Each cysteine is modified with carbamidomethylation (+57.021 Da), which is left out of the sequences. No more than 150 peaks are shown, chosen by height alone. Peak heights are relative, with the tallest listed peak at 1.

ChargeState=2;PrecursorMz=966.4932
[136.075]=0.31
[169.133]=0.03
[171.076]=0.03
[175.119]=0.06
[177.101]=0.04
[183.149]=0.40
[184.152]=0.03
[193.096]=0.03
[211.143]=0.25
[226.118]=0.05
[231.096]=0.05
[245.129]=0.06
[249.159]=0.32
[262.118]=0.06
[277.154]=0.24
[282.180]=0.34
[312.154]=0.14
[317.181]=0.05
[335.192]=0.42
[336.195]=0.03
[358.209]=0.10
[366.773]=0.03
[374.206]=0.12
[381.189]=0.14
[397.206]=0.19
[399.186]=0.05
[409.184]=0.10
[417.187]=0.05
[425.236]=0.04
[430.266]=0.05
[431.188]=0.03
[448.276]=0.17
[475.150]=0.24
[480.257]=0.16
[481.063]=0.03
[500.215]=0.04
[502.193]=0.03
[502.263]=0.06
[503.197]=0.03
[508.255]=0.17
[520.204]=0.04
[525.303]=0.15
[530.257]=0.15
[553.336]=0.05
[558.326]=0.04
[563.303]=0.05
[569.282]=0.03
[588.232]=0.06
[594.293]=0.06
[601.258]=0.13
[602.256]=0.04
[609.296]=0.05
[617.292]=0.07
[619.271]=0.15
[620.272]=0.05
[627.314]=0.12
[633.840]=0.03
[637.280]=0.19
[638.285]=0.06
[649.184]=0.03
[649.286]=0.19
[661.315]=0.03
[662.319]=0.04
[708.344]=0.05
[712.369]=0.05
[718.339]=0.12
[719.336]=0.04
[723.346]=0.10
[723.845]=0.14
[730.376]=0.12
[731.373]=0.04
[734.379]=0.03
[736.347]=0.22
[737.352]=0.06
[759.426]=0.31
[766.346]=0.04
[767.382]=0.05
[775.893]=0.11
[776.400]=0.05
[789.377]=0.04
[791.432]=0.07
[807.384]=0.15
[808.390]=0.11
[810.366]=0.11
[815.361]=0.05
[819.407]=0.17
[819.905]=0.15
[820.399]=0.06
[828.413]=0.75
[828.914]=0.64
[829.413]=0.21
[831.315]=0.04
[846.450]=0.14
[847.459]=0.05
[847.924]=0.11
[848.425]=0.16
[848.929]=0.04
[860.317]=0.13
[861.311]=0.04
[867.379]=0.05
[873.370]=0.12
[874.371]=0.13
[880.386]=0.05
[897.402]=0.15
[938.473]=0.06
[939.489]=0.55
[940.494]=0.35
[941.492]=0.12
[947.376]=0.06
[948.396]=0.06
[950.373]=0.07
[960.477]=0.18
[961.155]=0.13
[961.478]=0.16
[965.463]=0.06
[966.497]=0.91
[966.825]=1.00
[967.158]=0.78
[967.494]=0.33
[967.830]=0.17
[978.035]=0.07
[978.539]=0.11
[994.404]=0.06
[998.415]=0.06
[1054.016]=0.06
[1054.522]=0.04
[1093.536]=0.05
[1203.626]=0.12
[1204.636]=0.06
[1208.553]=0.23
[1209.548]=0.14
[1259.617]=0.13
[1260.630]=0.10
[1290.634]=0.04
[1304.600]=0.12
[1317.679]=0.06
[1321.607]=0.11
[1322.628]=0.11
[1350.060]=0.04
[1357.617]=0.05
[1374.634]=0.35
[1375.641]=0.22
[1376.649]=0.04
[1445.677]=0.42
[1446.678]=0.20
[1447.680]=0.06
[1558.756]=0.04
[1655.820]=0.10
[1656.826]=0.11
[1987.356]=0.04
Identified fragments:
- y_3, 335.192
- y_4, 448.276
- y_5, 563.303
- y_7, 759.426
- y_8, 846.450
- y_12, 1259.617
- y_13, 1374.634
- y_14, 1445.677
- y_14++, 723.346
- y_15, 1558.756
- y_16, 1655.820
- y_16++, 828.413
- b_2, 277.154
- b_3, 374.206
- b_5, 558.326
- b_7, 730.376
- y_3-H2O, 317.181
- y_4-H2O, 430.266
- y_13-NH3, 1357.617
- y_16-H2O++, 819.407
- b_7-H2O, 712.369
- a_2, 249.159
- internal PIA, 282.180
- internal PVD, 312.154
- internal PIAN[+0.9840], 397.206
- internal SPVD, 399.186
- internal PVDI, 425.236
- internal PVDIK, 553.336
- Imm-Y, 136.075
- y_3 M+1, 336.195
- y_14++ M+1, 723.845
- b_7 M+1, 731.373
- y_16-H2O++ M+1, 819.905
- y_16++ M+1, 828.914
- y_16++ M+2, 829.413
- y_8 M+1, 847.459
- y_12 M+1, 1260.630
- y_13 M+1, 1375.641
- y_13 M+2, 1376.649
- y_14 M+1, 1446.678
- y_14 M+2, 1447.680
- y_16 M+1, 1656.826
Best candidate: LYPIAN[+0.9840]GNNQSPVDIKTS
Est. probability: 0.90
PTMs: deamidation on N6 | Molecular formula: C84H134N22O30 | Theoretical neutral mass: 1930.9636 Da | Matched intensity: 36% | Backbone bonds with an ion: 11 of 17 | Organism: Homo sapiens

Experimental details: The specimen is from Homo sapiens. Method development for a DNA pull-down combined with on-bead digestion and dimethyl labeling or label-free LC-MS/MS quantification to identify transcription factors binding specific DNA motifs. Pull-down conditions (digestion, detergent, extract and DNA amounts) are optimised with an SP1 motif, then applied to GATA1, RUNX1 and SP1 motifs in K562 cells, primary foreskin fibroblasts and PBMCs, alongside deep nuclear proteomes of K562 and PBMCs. Experimental condition: strain: K562; treatment: none (nuclear proteome); extract: nuclear extract, FASP digest; method: label-free, UPS2 spike-in. Fragmentation method: HCD.